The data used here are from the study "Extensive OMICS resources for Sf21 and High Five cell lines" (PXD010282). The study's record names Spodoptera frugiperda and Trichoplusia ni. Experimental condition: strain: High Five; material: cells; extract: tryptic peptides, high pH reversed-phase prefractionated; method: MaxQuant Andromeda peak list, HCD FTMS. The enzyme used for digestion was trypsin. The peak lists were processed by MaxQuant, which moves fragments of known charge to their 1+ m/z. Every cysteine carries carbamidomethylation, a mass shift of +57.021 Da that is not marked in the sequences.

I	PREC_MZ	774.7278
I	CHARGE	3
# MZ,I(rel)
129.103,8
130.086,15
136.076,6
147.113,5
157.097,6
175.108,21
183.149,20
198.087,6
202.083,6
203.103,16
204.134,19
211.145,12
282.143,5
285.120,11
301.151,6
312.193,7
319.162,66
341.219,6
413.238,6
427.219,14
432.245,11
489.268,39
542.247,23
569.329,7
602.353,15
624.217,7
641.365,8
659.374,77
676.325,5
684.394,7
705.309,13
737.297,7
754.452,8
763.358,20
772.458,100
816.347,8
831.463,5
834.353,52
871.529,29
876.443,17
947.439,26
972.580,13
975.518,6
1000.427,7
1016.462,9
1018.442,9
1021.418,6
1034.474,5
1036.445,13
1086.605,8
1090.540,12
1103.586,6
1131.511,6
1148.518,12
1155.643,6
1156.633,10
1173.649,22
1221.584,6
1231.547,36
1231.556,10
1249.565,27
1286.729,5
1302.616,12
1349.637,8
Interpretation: TTPITDDYEISNTVLGLGIN[+0.9840]GK (0.99)
PTMs: deamidation on N20
Mass error: -1.0 ppm
Intensity explained: 64%
Cleavages seen: 15 of 21
Precursor neutral mass: 2321.162 Da
What each peak is: 147.113 is y1 | 204.134 is y2 | 319.162 is y3 | 432.245 is y4 | 489.268 is y5 | 602.353 is y6 | 659.374 is y7 | 772.458 is y8 | 871.529 is y9 | 972.580 is y10 | 1086.605 is y11 | 1173.649 is y12 | 1286.729 is y13 | 203.103 is b2 | 413.238 is b4 | 1036.445 is b9 | 129.103 is y1-H2O | 130.086 is y1-NH3 | 301.151 is y3-H2O | 1155.643 is y12-H2O | 1156.633 is y12-NH3 | 282.143 is b3-H2O | 1018.442 is b9-H2O | 1131.511 is b10-H2O | 175.108 is a2 | 183.149 is int(PI-CO) | 202.083 is int(SN) | 211.145 is int(PI) | 312.193 is int(TPI) | 341.219 is int(LGLG) | 427.219 is int(PITD) | 542.247 is int(PITDD) | 705.309 is int(PITDDY) | 136.076 is imm Y